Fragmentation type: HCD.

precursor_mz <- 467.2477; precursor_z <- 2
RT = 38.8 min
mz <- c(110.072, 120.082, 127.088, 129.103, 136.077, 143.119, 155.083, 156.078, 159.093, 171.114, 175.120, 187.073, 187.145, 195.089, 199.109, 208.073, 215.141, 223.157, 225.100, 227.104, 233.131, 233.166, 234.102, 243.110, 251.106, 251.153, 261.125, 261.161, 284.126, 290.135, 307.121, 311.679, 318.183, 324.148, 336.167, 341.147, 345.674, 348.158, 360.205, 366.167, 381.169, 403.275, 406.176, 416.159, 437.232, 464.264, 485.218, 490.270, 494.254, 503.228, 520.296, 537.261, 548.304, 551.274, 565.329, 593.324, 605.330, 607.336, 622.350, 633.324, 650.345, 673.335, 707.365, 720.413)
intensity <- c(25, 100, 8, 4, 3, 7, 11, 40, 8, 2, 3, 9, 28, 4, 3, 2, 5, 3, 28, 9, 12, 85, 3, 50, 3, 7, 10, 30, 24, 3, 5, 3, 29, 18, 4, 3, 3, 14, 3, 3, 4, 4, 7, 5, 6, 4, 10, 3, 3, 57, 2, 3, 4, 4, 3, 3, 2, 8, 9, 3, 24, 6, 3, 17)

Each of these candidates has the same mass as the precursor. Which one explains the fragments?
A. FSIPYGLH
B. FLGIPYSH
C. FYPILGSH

B, i.e. FLGIPYSH.

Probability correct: 0.99
Peak identities:
* 110.072 = immonium H
* 120.082 = immonium F
* 136.077 = immonium Y
* 143.119 = internal LG-CO
* 156.078 = y1
* 171.114 = internal LG
* 225.100 = y2-H2O
* 233.131 = internal PY-CO
* 233.166 = a2
* 243.110 = y2
* 251.106 = internal YS
* 261.125 = internal PY
* 261.161 = b2
* 318.183 = b3
* 348.158 = internal PYS
* 406.176 = y3
* 485.218 = y4-H2O
* 503.228 = y4
* 673.335 = y6